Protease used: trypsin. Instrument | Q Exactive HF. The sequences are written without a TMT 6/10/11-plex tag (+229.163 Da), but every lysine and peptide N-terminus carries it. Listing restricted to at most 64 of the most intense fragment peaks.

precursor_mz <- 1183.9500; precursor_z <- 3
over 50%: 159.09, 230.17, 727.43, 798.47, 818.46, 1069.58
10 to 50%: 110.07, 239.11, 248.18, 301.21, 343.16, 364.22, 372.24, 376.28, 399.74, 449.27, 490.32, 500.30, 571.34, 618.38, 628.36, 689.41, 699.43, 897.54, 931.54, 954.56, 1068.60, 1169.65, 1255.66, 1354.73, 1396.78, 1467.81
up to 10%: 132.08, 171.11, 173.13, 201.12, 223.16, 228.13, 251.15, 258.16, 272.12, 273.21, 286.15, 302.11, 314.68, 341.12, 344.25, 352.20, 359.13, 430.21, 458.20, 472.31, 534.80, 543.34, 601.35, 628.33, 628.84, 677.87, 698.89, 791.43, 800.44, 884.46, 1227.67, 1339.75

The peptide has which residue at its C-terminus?
Residue: lysine (K).

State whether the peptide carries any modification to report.
No, there is none to report.

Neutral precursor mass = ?
That works out to 3548.828 Da: (m/z − 1.00728) × 3.

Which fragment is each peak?
376.28 [y1 +K]; 490.32 [y2 +N]; 618.38 [y3 +Q]; 689.41 [y4 +A]; 818.46 [y5 +E]; 931.54 [y6 +I]; 1068.60 [y7 +H]; 534.80 [y7^2]; 1169.65 [y8 +T]; 1339.75 [y10 +GL]; 1396.78 [y11 +G]; 698.89 [y11^2]; 791.43 [y13^2 +NA]; 884.46 [y15^2 +GE]; 301.21 [b1 +A]; 372.24 [b2 +A]; 500.30 [b3 +Q]; 571.34 [b4 +A]; 628.36 [b5 +G]; 727.43 [b6 +V]; 798.47 [b7 +A]; 897.54 [b8 +V]; 954.56 [b9 +G]; 1069.58 [b10 +D]; 1255.66 [b11 +W]; 1354.73 [b12 +V]; 1467.81 [b13 +L]; 601.35 [y3-NH3]; 800.44 [y5-H2O]; 273.21 [a1]; 344.25 [a2]; 472.31 [a3]; 543.34 [a4]; 699.43 [a6]; 1227.67 [a11]; 171.11 [internal VA]; 173.13 [internal LS-CO]; 201.12 [internal LS]; 223.16 [internal HI-CO]; 228.13 [internal AGV]; 239.11 [internal TH]; 251.15 [internal HI]; 258.16 [internal WV-CO]; 272.12 [internal VGD]; 286.15 [internal WV]; 302.11 [internal DW]; 343.16 [internal AVGD]; 352.20 [internal LTH]; 359.13 [internal GDW]; 458.20 [internal VGDW]; 110.07 [imm. H]; 159.09 [imm. W]; 230.17 [tag ion]

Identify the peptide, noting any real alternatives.
AAQAGVAVGDWVLSIDGENAGGLTHIEAQNK
Confidence: high, 99%

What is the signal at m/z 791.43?
Ion y13^2 is the peak at m/z 791.43: the last 13 residues (NAGGLTHIEAQNK), charge 2+.

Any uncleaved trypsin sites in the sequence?
There are none.